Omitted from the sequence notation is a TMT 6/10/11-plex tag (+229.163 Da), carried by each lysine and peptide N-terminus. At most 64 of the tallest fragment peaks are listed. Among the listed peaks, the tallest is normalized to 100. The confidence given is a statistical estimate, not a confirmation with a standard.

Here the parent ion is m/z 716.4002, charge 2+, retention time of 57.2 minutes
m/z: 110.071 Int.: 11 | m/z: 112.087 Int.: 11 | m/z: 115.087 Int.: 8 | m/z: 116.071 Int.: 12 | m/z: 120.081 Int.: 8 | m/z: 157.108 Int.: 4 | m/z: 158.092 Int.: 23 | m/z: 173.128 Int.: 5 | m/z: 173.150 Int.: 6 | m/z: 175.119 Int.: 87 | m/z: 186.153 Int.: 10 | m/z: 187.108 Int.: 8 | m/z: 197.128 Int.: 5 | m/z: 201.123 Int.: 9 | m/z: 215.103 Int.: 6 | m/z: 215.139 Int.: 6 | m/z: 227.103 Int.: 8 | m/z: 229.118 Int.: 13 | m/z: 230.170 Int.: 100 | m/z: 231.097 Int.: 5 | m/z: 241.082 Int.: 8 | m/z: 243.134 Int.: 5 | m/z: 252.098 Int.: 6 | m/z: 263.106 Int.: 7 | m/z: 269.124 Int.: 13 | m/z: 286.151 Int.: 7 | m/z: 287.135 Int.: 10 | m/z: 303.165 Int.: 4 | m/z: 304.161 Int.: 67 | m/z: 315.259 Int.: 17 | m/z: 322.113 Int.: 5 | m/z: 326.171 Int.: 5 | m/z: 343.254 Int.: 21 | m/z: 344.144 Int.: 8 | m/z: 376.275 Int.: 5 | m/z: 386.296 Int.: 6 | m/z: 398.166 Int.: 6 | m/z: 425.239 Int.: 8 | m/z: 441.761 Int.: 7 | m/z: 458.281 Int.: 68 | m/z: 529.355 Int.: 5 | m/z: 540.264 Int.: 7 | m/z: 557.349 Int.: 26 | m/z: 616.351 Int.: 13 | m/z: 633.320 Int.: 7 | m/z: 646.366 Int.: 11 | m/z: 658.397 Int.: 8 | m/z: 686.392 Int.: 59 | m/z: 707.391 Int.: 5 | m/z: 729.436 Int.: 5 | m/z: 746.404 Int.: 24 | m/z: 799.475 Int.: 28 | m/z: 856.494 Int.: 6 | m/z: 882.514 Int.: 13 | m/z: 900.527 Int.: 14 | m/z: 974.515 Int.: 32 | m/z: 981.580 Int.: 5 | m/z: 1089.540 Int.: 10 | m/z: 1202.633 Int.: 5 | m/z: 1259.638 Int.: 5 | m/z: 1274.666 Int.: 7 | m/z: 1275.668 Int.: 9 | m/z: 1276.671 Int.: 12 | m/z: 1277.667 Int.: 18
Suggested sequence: LDVELTVEER
Reliability: almost certain, 99%
Modified residues: only the fixed ones; Elemental formula: C59[13C]4H107N14[15N]O22; Share of listed intensity explained: 74%; Cleavages seen: 8 of 9; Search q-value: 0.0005; Observed mass: 1430.786 Da; Order taken from the database: V7-E8
Assigned peaks:
y1	175.119
y2	304.161
y5	633.320
y6	746.404
y8	974.515
y9	1089.540
b1	343.254
b2	458.281
b3	557.349
b4	686.392
b5	799.475
b6	900.527
y1-18	157.108
y1-17	158.092
y2-18	286.151
y2-17	287.135
b6-18	882.514
b7-18	981.580
a1	315.259
a3	529.355
a4	658.397
p-18^2	707.391
internal TV-28	173.128
internal DV-28	187.108
internal LT-18	197.128
internal TV	201.123
internal DV	215.103
internal LT	215.139
internal VE	229.118
internal EL	243.134
internal DVE	344.144
immonium R-17	112.087
intact tag	230.170

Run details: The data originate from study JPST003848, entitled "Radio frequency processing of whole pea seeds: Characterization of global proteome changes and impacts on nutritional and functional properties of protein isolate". The sample derives from Lathyrus oleraceus subsp. oleraceus. Experimental condition: material: seed protein isolate. Digestion was done with trypsin. The spectra come from Q Exactive, and fragmentation was by HCD.